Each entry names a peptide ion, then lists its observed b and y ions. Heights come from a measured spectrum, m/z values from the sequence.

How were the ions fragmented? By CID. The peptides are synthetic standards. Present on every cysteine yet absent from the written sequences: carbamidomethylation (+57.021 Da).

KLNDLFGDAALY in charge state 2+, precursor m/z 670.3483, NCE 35
242.186=2% b2|295.165=35% y2|356.229=2% b3|366.202=4% y3|437.239=3% y4
471.256=4% b4|487.751=5% b9++|523.269=38% b10++|552.266=2% y5|579.811=100% b11++
584.340=21% b5|609.288=17% y6|731.409=28% b6|756.356=17% y7|788.430=4% b7
869.440=3% y8|903.457=8% b8|974.494=13% b9|1045.531=89% b10|1158.615=35% b11

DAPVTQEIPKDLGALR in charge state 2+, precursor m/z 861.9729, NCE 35
284.124=2% b3|359.240=3% y3|383.193=2% b4|416.262=3% y4|484.240=3% b5
529.346=31% y5|556.327=1% y10++|612.299=2% b6|620.356=4% y11++|644.373=9% y6
670.880=24% y12++|682.856=1% b13++|718.375=4% b14++|720.414=2% y13++|741.341=14% b7
768.941=100% y14++|772.468=4% y7|804.459=56% y15++|854.425=4% b8|869.520=87% y8
982.604=26% y9|1079.573=3% b10|1111.647=20% y10|1194.600=18% b11|1239.706=11% y11
1307.684=2% b12|1340.753=13% y12|1439.822=2% y13|1548.827=2% b15

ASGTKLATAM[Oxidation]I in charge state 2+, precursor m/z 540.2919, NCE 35
279.137=36% y2|279.666=3% b6++|317.146=5% b4|350.174=14% y3|401.227=9% b9++
432.747=3% y8++|445.241=9% b5|451.222=36% y4|461.257=16% y9++|474.745=100% b10++
504.773=10% y10++|522.259=49% y5|558.325=12% b6|629.362=47% b7|635.343=10% y6
730.409=21% b8|763.438=6% y7|801.446=47% b9|864.486=3% y8|921.507=10% y9
948.482=16% b10

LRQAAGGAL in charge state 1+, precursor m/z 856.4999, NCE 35
270.192=5% b2|398.251=2% b3|469.288=4% b4|540.325=4% b5|587.315=3% y7
597.347=5% b6|654.368=5% b7|725.405=15% b8|743.416=100% y8

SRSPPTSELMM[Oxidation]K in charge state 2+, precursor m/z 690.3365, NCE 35
294.148=14% y2|331.172=14% b3|425.189=29% y3|478.246=14% b9++|525.278=14% b5
538.273=43% y4|543.766=14% b10++|617.284=29% b11++|626.326=29% b6|842.400=71% b8
955.484=71% b9|1049.501=29% y9|1086.525=100% b10|1136.533=29% y10|1233.560=29% b11

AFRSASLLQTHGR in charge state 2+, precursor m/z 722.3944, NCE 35
219.113=4% b2|232.140=7% y2|310.661=2% b6++|356.198=2% y6++|367.203=2% b7++
369.199=15% y3|375.214=33% b3|412.741=1% y7++|423.745=1% b8++|456.257=8% y8++
462.246=7% b4|470.247=31% y4|487.775=2% b9++|491.775=2% y9++|533.283=8% b5
535.291=6% y10++|538.298=5% b10++|598.306=35% y5|606.828=20% b11++|613.342=27% y11++
620.315=9% b6|635.339=16% b12++|686.876=13% y12++|711.390=39% y6|733.399=14% b7
824.474=26% y7|846.483=27% b8|911.506=42% y8|974.542=39% b9|982.543=41% y9
1069.575=100% y10|1075.589=33% b10|1212.648=11% b11|1225.676=2% y11|1269.670=25% b12

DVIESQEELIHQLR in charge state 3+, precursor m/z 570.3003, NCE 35
215.103=8% b2|328.187=3% b3|457.229=2% b4|519.291=1% y8++|583.320=1% y9++
626.836=16% y10++|691.357=23% y11++|747.899=100% y12++

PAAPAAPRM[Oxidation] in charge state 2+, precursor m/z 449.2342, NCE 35
169.097=30% b2|240.134=51% b3|329.671=29% y6++|337.187=2% b4|365.189=37% y7++
408.224=4% b5|419.207=12% y3|479.261=7% b6|490.244=7% y4|561.281=7% y5
658.334=100% y6|729.371=21% y7|800.408=4% y8

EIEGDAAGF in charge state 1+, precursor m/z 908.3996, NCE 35
365.182=2% y4|372.177=3% b3|480.209=4% y5|537.230=10% y6|544.225=9% b5
615.262=24% b6|666.273=30% y7|686.299=100% b7|743.321=54% b8

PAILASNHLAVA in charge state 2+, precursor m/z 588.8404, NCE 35
169.097=1% b2|189.123=4% y2|282.181=7% b3|373.245=2% y4|395.265=6% b4
402.722=4% b8++|459.264=16% b9++|466.302=19% b5|494.782=72% b10++|510.303=2% y5
540.314=2% y11++|544.317=100% b11++|553.334=4% b6|624.346=2% y6|667.377=2% b7
711.378=8% y7|782.416=13% y8|804.436=7% b8|895.500=9% y9|917.520=5% b9
988.557=35% b10|1008.584=5% y10

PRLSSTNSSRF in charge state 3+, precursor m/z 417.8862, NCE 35
166.086=7% y1|227.642=3% b4++|248.629=7% y4++|254.161=3% b2|271.158=7% b5++
305.651=34% y5++|322.187=48% y2|356.175=14% y6++|378.704=62% b7++|409.219=59% y3
454.277=14% b4|496.251=100% y4|541.309=28% b5|543.786=69% b10++|610.294=59% y5
642.357=38% b6|756.400=3% b7

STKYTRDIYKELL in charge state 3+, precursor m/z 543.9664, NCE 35
189.087=3% b2|245.186=5% y2|317.182=2% b3|333.197=1% y5++|369.201=3% b6++
374.229=2% y3|389.739=2% y6++|426.714=12% b7++|480.245=7% b4|483.256=7% b8++
502.324=4% y4|525.303=8% y8++|564.788=7% b9++|575.827=19% y9++|628.835=21% b10++
657.359=100% y10++|665.387=7% y5|693.357=37% b11++|721.406=80% y11++|737.394=2% b6
749.899=33% b12++|771.930=2% y12++|778.471=5% y6|893.498=1% y7|965.505=2% b8
1128.568=3% b9